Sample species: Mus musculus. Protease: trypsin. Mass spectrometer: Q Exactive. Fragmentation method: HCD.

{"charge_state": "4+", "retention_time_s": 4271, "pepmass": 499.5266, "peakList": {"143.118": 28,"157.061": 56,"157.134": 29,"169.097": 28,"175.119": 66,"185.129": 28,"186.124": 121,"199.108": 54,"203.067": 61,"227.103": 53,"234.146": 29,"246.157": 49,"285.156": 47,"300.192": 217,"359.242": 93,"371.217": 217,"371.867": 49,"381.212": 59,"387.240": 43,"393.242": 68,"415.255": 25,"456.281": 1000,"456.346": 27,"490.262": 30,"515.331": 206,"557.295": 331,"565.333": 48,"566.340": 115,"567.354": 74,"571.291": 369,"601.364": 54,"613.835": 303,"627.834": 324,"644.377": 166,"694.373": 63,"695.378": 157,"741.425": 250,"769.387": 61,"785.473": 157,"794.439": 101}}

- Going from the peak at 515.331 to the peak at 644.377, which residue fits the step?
  Gap 129.046: glutamate (E), residue mass 129.043.

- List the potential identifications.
  1. RDDKERPPFIPEGVIAR, probability 0.99

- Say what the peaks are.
  y1 175.119
y2 246.157
y3 359.242
y5 515.331
y6 644.377
y7 741.425
y7++ 371.217
b9++ 571.291
b10++ 627.834
b13++ 769.387

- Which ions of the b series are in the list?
  b9, b10 and b13.